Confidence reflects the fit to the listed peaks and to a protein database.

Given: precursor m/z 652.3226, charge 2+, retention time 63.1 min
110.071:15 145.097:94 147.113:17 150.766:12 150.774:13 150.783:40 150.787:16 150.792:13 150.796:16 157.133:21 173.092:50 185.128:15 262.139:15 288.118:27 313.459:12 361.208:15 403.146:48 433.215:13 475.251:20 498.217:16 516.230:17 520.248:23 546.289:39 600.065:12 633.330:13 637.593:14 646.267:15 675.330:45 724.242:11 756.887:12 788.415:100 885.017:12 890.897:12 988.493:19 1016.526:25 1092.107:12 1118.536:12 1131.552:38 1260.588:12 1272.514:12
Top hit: TADDILEANVDK
Match probability: 0.99
Modified residues: none
Matched intensity: 60%
Source protein: Protein translocase subunit SecA (CHLRE_12g517900v5, A0A2K3D3X9)
Taxon: Chlamydomonas reinhardtii
Peak annotations: 788.42 (y(7)+); 145.10 (a(2)+); 173.09 (b(2)+); 403.15 (b(4)+); 675.33 (y(6)+); 546.29 (y(5)+); 1131.55 (y(10)+); 288.12 (b(3)+); 1016.53 (y(9)+); 475.25 (y(4)+); 147.11 (y(1)+); 516.23 (b(5)+); 498.22 (b(5)-H2O+); 361.21 (y(3)+); 262.14 (y(2)+)

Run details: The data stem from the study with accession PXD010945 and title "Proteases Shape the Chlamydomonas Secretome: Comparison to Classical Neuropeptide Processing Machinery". This sample is of Chlamydomonas reinhardtii origin. Enzymatic digestion was performed using trypsin. Mass spectrometer: Orbitrap Fusion.